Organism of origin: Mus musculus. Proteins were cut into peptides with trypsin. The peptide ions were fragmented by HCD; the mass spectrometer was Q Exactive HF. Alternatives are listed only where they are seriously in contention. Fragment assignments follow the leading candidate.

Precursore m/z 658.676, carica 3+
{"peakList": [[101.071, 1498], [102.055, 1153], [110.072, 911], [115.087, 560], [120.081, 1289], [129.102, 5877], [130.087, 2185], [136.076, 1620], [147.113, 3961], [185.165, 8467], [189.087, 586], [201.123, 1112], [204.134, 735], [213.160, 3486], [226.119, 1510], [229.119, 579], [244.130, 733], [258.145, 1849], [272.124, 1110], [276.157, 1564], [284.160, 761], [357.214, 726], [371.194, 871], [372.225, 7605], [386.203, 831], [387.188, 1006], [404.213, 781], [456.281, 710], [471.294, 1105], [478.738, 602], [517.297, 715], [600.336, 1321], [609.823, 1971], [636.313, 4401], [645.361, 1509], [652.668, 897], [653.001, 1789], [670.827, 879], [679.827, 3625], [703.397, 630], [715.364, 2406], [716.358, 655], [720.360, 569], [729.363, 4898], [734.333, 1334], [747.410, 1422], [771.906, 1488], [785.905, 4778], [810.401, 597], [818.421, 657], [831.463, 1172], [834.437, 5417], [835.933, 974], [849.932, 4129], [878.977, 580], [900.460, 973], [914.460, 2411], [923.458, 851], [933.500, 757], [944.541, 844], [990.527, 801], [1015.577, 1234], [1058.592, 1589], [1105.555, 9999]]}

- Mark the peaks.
  immonium Q 101.071, immonium E 102.055, y1-H2O 129.102, y1-NH3 130.087, y1 147.113, y2-H2O 258.145, y2 276.157, int LQE 371.194, y3-H2O 386.203, y3-NH3 387.188, y3 404.213, b8++ 478.738, y4 517.297, b11++ 636.313, parent-H2O+++ 652.668, parent-NH3+++ 653.001, b12-H2O++ 670.827, b12++ 679.827, y6 703.397, b13-H2O++ 720.360, b13++ 729.363, b14++ 785.905, b7-NH3 810.401, y7 818.421, b15++ 849.932, b16++ 914.460

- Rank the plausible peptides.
  [+42.0106]-AARRMAQESLDSVLQEK [confident, 99%]

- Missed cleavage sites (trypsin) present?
  2 found, after R3 and R4.

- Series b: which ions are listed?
  b8, b11, b12, b13, b14, b15 and b16.

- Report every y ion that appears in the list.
  y1, y2, y3, y4, y6 and y7.